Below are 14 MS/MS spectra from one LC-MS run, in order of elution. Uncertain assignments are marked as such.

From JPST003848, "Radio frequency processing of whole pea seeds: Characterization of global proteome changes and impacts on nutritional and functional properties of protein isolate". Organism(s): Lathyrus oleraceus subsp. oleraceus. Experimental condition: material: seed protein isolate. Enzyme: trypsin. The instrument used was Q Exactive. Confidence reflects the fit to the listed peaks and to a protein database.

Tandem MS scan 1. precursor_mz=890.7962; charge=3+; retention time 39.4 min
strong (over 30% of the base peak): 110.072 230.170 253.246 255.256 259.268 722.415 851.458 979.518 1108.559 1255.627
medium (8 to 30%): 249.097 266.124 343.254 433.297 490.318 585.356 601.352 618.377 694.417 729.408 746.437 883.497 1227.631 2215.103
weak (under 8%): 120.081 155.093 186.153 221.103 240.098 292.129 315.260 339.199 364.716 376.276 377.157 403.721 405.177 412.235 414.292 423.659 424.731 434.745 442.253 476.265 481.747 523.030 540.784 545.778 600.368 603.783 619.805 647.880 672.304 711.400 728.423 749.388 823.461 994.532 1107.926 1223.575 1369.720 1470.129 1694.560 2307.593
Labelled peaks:
- y1 +K(tmt), 376.276
- y2 +G, 433.297
- y3 +G, 490.318
- y4 +Q, 618.377
- y5 +Q, 746.437
- y6 +H, 883.497
- y6++, 442.253
- b1 +(tmt)-L, 343.254
- b2 +A, 414.292
- b4 +GN, 585.356
- b5 +H, 722.415
- b6 +E, 851.458
- b7 +Q, 979.518
- b8 +E, 1108.559
- b9 +F, 1255.627
- y4-H2O, 600.368
- y4-NH3, 601.352
- y5-NH3, 729.408
- y7-NH3, 994.532
- b7-NH3++, 481.747
- b8-H2O++, 545.778
- b9-NH3++, 619.805
- a1, 315.260
- a5, 694.417
- a6, 823.461
- a9, 1227.631
- internal QH, 266.124
- internal QY, 292.129
- internal QEF, 405.177
- imm(H), 110.072
- imm(F), 120.081
- cleaved tag, 230.170
Proposed sequence: (tmt)-LAGNHEQEFLQYQHQQGGK(tmt)
Posterior probability: 0.99
Other candidates: none

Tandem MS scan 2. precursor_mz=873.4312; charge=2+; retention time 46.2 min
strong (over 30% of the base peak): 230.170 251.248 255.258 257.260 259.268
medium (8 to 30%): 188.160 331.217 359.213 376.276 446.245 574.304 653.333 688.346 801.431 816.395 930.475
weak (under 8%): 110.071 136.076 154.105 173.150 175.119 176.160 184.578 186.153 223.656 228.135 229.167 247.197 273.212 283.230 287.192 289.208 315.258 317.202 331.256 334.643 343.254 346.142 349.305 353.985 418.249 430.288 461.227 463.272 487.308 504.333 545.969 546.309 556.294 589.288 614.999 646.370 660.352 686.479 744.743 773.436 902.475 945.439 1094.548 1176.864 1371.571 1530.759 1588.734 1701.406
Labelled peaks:
- y1 +K[+229.1629], 376.276
- y2 +Q, 504.333
- y3 +C[+45.9877], 653.333
- y4 +Y, 816.395
- y5 +E, 945.439
- b1 +[+229.1629]-E, 359.213
- b2 +S, 446.245
- b3 +Q, 574.304
- b4 +N, 688.346
- b5 +L, 801.431
- b6 +E, 930.475
- y2-NH3, 487.308
- b3-H2O, 556.294
- a1, 331.217
- a2, 418.249
- a3, 546.309
- a4, 660.352
- a5, 773.436
- a6, 902.475
- imm(Y), 136.076
- cleaved tag, 230.170
Proposed sequence: [+229.1629]-ESQNLEYC[+45.9877]QK[+229.1629]
Posterior probability: 0.90
Other candidates: none

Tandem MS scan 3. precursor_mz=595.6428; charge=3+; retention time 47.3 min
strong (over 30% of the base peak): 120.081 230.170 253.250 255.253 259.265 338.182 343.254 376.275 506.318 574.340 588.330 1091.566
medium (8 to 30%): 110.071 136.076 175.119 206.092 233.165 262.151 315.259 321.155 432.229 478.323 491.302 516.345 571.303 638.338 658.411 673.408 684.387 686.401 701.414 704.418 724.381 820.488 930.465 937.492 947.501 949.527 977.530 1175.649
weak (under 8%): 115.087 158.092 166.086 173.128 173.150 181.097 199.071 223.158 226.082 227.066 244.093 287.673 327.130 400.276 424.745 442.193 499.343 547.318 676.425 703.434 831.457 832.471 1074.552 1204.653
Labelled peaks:
- y1 +R, 175.119
- y2 +Y, 338.182
- b3 +(tmt)-RSD, 588.330
- b4 +L, 701.414
- b5++ +F, 424.745
- b6 +E, 977.530
- b7 +N, 1091.566
- b8 +L, 1204.653
- y1-NH3, 158.092
- y2-NH3, 321.155
- b3-NH3, 571.303
- b4-NH3, 684.387
- b5-NH3, 831.457
- a6, 949.527
- imm(F), 120.081
- imm(Y), 136.076
- cleaved tag, 230.170
Proposed sequence: (tmt)-RSDLFENLQN(deam)YR
Posterior probability: 0.98
Other candidates: none

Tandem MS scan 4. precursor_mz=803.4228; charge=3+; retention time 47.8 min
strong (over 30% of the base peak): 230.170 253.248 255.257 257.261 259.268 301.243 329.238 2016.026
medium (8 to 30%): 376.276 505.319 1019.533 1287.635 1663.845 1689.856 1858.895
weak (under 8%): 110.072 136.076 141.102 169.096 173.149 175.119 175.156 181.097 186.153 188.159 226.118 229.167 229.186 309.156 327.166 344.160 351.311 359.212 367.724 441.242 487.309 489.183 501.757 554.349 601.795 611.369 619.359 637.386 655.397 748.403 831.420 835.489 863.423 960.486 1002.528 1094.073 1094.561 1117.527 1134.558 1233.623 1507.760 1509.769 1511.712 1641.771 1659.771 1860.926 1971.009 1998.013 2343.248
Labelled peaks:
- y1 +K(tmt), 376.276
- y2 +E, 505.319
- y3 +N, 619.359
- y4 +E, 748.403
- y5 +D, 863.423
- y6 +R, 1019.533
- y7 +N(deam), 1134.558
- y8 +V, 1233.623
- y10 +YL, 1509.769
- b1 +(tmt)-V, 329.238
- b4 +PAG, 554.349
- b5 +T, 655.397
- y2-H2O, 487.309
- y6-NH3++, 501.757
- y7-NH3, 1117.527
- y12-CH4SO, 1689.856
- y16-CH4SO, 2016.026
- b5-H2O, 637.386
- b7-CH4SO, 835.489
- a1, 301.243
- internal PAG, 226.118
- internal PAGT, 327.166
- imm(Y), 136.076
- cleaved tag, 230.170
Proposed sequence: (tmt)-VPAGTPM(ox)YLVN(deam)RDENEK(tmt)
Posterior probability: 0.90
Other candidates: (tmt)-VPAGTP(ox)MYLVN(deam)RDENEK(tmt), probability 0.10
Same sequence; the site is what is uncertain.

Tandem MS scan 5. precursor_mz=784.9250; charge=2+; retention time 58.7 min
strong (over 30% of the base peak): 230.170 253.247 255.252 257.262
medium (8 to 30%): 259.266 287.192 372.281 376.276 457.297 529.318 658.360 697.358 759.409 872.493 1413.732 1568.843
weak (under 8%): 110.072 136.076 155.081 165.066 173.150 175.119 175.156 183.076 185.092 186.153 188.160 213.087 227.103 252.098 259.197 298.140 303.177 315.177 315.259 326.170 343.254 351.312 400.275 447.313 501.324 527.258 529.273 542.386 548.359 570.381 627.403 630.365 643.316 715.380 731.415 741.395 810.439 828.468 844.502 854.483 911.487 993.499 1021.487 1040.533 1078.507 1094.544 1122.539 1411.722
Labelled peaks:
- y1 +K[+229.1629], 376.276
- y2 +A, 447.313
- y3 +T, 548.359
- y4 +C[+45.9877], 697.358
- y5 +I, 810.439
- y6 +T, 911.487
- y7 +E, 1040.533
- b1 +[+229.1629]-G, 287.192
- b2 +L, 400.275
- b3 +E, 529.318
- b4 +E, 658.360
- b5 +T, 759.409
- b6 +I, 872.493
- b7 +C[+45.9877], 1021.487
- b8 +T, 1122.539
- b5-H2O, 741.395
- b6-H2O, 854.483
- a1, 259.197
- a2, 372.281
- a3, 501.324
- a4, 630.365
- a5, 731.415
- a6, 844.502
- a7, 993.499
- a8, 1094.544
- p, 1568.843
- cleaved tag, 230.170
Proposed sequence: [+229.1629]-GLEETIC[+45.9877]TAK[+229.1629]
Posterior probability: 0.90
Other candidates: none

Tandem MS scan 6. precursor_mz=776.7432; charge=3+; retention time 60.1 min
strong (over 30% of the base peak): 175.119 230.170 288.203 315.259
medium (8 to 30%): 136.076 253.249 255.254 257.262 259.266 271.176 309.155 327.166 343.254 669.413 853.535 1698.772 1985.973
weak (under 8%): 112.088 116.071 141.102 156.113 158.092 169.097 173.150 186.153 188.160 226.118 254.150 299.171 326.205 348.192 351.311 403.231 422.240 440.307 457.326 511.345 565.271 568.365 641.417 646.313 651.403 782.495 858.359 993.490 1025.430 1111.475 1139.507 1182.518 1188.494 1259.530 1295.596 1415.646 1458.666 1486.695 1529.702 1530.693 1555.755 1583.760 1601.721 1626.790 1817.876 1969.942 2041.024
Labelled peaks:
- y1 +R, 175.119
- y2 +L, 288.203
- y3 +D, 403.231
- y5 +NE, 646.313
- y7 +D(-h2o)D, 858.359
- y16, 1817.876
- y18 +PA, 1985.973
- y18++, 993.490
- b1 +(tmt)-L, 343.254
- b2 +P, 440.307
- b3 +A, 511.345
- b4 +G, 568.365
- b5 +T, 669.413
- b6 +I, 782.495
- b7 +A, 853.535
- b17, 2041.024
- y1-NH3, 158.092
- y2-NH3, 271.176
- y9-NH3, 1111.475
- y10-NH3, 1182.518
- y11-NH3, 1295.596
- y12-NH3, 1458.666
- y13-NH3, 1529.702
- b5-H2O, 651.403
- a1, 315.259
- a5, 641.417
- internal PA-CO, 141.102
- internal PA, 169.097
- internal PAG, 226.118
- internal LAN, 299.171
- internal PAGT, 327.166
- internal IAY, 348.192
- imm(R-NH3), 112.088
- imm(Y), 136.076
- cleaved tag, 230.170
Proposed sequence: (tmt)-LPAGTIAYLANRD(-h2o)DNEDLR
Posterior probability: 0.45
Other candidates: (tmt)-LPAGTIAYLANRDD(-h2o)NEDLR, probability 0.45
Same sequence; the site is what is uncertain.

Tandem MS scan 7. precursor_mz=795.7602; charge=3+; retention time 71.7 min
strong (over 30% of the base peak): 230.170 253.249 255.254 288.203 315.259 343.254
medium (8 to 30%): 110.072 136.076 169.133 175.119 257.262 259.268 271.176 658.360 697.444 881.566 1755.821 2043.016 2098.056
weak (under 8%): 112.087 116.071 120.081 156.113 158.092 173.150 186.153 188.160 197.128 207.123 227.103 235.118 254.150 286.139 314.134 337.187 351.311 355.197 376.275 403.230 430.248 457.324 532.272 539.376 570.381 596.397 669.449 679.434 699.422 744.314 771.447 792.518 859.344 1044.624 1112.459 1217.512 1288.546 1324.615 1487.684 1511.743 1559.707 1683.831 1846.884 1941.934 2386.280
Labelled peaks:
- y1 +R, 175.119
- y2 +L, 288.203
- y3 +D, 403.230
- y4 +E, 532.272
- y6 +D(-h2o)D, 744.314
- y7 +D, 859.344
- y16, 1846.884
- y18 +PV, 2043.016
- b1 +(tmt)-L, 343.254
- b3 +PV, 539.376
- b4 +G, 596.397
- b5 +T, 697.444
- b7 +IA, 881.566
- b8 +Y, 1044.624
- b17, 2098.056
- y1-NH3, 158.092
- y2-NH3, 271.176
- y9-NH3, 1112.459
- y11-NH3, 1324.615
- y12-NH3, 1487.684
- b5-H2O, 679.434
- b6-H2O, 792.518
- a1, 315.259
- a5, 669.449
- internal PV-CO, 169.133
- internal PV, 197.128
- internal PVG, 254.150
- internal PVGT, 355.197
- imm(R-NH3), 112.087
- imm(Y), 136.076
- cleaved tag, 230.170
Proposed sequence: (tmt)-LPVGTIAYLVNRDD(-h2o)DEDLR
Posterior probability: 0.40
Other candidates: (tmt)-LPVGTIAYLVNRDDD(-h2o)EDLR, probability 0.40; (tmt)-LPVGTIAYLVNRD(-h2o)DDEDLR, probability 0.10
Same sequence; the site is what is uncertain.

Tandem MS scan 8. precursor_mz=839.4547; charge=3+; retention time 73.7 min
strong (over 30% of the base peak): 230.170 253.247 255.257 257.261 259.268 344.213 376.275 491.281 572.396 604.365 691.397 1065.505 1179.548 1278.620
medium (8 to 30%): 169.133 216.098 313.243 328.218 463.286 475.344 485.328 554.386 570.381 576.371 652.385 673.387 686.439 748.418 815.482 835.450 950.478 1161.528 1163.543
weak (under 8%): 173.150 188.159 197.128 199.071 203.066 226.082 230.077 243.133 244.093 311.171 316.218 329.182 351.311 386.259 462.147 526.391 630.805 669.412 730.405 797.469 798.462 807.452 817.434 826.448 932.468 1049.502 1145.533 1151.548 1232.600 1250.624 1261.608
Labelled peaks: no ion series assigned
Proposed sequence: no reliable match

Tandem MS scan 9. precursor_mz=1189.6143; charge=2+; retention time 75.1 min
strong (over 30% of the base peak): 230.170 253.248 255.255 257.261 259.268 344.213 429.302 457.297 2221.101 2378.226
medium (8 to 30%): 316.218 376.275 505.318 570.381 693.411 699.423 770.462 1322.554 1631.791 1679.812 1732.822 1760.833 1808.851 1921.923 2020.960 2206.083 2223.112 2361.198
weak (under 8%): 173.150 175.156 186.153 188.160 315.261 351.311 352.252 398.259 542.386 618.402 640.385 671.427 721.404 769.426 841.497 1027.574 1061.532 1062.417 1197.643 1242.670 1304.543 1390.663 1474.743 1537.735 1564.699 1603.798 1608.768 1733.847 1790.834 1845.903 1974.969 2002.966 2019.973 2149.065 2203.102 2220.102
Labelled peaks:
- y1 +K(tmt), 376.275
- y2 +E, 505.318
- y3 +I, 618.402
- y6 +YE(na)E, 1061.532
- y9 +NTN, 1390.663
- y10 +F, 1537.735
- y11 +A, 1608.768
- y12 +A, 1679.812
- y13 +E, 1808.851
- y14 +L, 1921.923
- b1 +(tmt)-N, 344.213
- b2 +I, 457.297
- b3 +L, 570.381
- b4 +E, 699.423
- b5 +A, 770.462
- b6 +A, 841.497
- b12, 1631.791
- b13 +E, 1760.833
- b15 +IE, 2002.966
- y13-H2O, 1790.834
- a1, 316.218
- a2, 429.302
- a3, 542.386
- a4, 671.427
- a12, 1603.798
- a15, 1974.969
- p, 2378.226
- cleaved tag, 230.170
Proposed sequence: (tmt)-NILEAAFNTNYEEIEK(tmt) plus a sodium ion in place of a proton (+21.982 Da), site not determined
Posterior probability: 0.90
Other candidates: none

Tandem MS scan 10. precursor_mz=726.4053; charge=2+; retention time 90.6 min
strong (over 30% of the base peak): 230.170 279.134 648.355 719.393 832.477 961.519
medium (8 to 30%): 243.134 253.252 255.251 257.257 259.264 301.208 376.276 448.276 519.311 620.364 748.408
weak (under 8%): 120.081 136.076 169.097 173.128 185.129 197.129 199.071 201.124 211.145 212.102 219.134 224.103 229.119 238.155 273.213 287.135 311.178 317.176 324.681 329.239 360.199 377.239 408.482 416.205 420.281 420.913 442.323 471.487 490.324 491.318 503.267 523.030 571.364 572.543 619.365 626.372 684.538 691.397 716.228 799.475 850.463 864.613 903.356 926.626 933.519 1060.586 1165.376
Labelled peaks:
- y2 +PY, 279.134
- b1 +(tmt)-A, 301.208
- b2 +F, 448.276
- b3 +A, 519.311
- b4 +E, 648.355
- b5 +A, 719.393
- b6 +L, 832.477
- b7 +E, 961.519
- b8 +V, 1060.586
- a1, 273.213
- a2, 420.281
- a3, 491.318
- a4, 620.364
- a5, 691.397
- a7, 933.519
- internal AL, 185.129
- internal EV-CO, 201.124
- internal IP, 211.145
- internal EV, 229.119
- internal LE, 243.134
- imm(F), 120.081
- imm(Y), 136.076
- cleaved tag, 230.170
Proposed sequence: (tmt)-AFAEALEVIPY
Posterior probability: 0.99
Other candidates: none

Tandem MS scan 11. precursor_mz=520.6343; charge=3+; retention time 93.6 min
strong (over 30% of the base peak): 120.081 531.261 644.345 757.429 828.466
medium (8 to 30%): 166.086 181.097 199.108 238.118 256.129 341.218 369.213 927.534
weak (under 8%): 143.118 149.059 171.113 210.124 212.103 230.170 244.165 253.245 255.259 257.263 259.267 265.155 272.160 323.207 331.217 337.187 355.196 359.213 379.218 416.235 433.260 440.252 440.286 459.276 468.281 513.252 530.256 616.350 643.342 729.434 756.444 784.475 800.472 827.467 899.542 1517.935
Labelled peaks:
- y1 +F, 166.086
- y2 +V, 265.155
- b1 +(tmt)-E, 359.213
- b2 +G, 416.235
- b3 +D, 531.261
- b4 +I, 644.345
- b5 +I, 757.429
- b6 +A, 828.466
- b7 +V, 927.534
- b3-H2O, 513.252
- a1, 331.217
- a4, 616.350
- a5, 729.434
- a6, 800.472
- a7, 899.542
- internal AV-CO, 143.118
- internal AV, 171.113
- internal PT-H2O, 181.097
- internal PT, 199.108
- internal PTG-H2O, 238.118
- internal PTG, 256.129
- internal TGI, 272.160
- internal VPTG, 355.196
- internal AVPT, 369.213
- internal PTGIV, 468.281
- imm(F), 120.081
- cleaved tag, 230.170
Proposed sequence: (tmt)-EGDIIAVPTGIVF
Posterior probability: 0.99
Other candidates: none

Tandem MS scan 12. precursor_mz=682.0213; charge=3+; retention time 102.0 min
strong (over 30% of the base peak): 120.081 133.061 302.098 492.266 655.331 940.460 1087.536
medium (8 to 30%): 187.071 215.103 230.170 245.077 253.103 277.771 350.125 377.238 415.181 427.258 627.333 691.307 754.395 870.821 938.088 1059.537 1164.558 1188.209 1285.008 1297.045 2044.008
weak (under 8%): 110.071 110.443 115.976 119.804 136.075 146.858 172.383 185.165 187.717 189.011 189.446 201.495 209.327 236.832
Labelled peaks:
- y1 +N, 133.061
- b1 +(tmt)-F, 377.238
- b2 +D, 492.266
- b3 +Y, 655.331
- b4 +V, 754.395
- b6 +EG, 940.460
- b7 +F, 1087.536
- y2-NH3, 215.103
- a3, 627.333
- a7, 1059.537
- internal EG, 187.071
- internal DE, 245.077
- internal DEG, 302.098
- internal DEGL, 415.181
- internal VIVD, 427.258
- imm(F), 120.081
- imm(Y), 136.075
- cleaved tag, 230.170
Proposed sequence: (tmt)-FDYVEGFVIVDEGLVN
Posterior probability: 0.90
Other candidates: none

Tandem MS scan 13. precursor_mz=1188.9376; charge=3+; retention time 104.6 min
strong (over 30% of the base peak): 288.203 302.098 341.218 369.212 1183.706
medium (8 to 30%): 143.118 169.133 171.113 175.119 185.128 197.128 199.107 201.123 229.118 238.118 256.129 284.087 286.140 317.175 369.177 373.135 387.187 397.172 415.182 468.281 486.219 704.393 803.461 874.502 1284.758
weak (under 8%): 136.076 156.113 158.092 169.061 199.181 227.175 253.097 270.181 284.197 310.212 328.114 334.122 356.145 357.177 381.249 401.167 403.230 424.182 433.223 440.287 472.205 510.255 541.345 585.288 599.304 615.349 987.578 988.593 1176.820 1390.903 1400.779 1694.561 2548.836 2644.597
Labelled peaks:
- y1 +R, 175.119
- y2 +I, 288.203
- y3 +D, 403.230
- y6 +SLT, 704.393
- y7 +V, 803.461
- y8 +A, 874.502
- y9 +I, 987.578
- y11 +PV, 1183.706
- y12 +T, 1284.758
- b3 +EGD, 302.098
- b4 +I, 415.182
- b6 +IA, 599.304
- y1-NH3, 158.092
- b2-H2O, 169.061
- b3-H2O, 284.087
- b4-H2O, 397.172
- b5-H2O, 510.255
- a4, 387.187
- internal AV-CO, 143.118
- internal VP-CO, 169.133
- internal AV, 171.113
- internal IA, 185.128
- internal VP, 197.128
- internal PT, 199.107
- internal II-CO, 199.181
- internal SL, 201.123
- internal II, 227.175
- internal DI, 229.118
- internal PTG-H2O, 238.118
- internal PTG, 256.129
- internal GIV, 270.181
- internal IAV, 284.197
- internal GDI, 286.140
- internal PVI, 310.212
- internal WM(ox), 334.122
- internal AVPT, 369.212
- internal IAVP, 381.249
- internal VFW, 433.223
- internal PTGIV, 468.281
- internal PTGIVF, 615.349
- imm(Y), 136.076
Proposed sequence: EGDIIAVPTGIVFWM(ox)YNDQDTPVIAVSLTDIR
Posterior probability: 0.55
Other candidates: EGDIIAVPTGIVFW(ox)MYNDQDTPVIAVSLTDIR, probability 0.20; EGDIIAVP(ox)TGIVFWMYNDQDTPVIAVSLTDIR, probability 0.15
Same sequence; the site is what is uncertain.

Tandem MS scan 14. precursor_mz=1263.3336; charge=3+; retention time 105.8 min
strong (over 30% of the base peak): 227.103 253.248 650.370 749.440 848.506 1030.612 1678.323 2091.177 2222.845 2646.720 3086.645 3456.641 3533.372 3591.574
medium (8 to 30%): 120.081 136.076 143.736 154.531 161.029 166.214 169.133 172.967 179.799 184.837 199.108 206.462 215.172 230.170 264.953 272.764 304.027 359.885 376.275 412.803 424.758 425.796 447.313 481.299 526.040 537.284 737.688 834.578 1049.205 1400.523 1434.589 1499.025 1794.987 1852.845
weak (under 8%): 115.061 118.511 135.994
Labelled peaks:
- y1 +K(tmt), 376.275
- y2 +A, 447.313
- b3 +(tmt)-SYG, 537.284
- b4 +L, 650.370
- b5 +V, 749.440
- b6 +V, 848.506
- b8-H2O, 1030.612
- imm(F), 120.081
- imm(Y), 136.076
- cleaved tag, 230.170
Proposed sequence: (tmt)-SYGLVVLSVYDNGSVFSPEVLDLTDDDLVAK(tmt)
Posterior probability: 0.60
Other candidates: another sequence or form, probability 0.40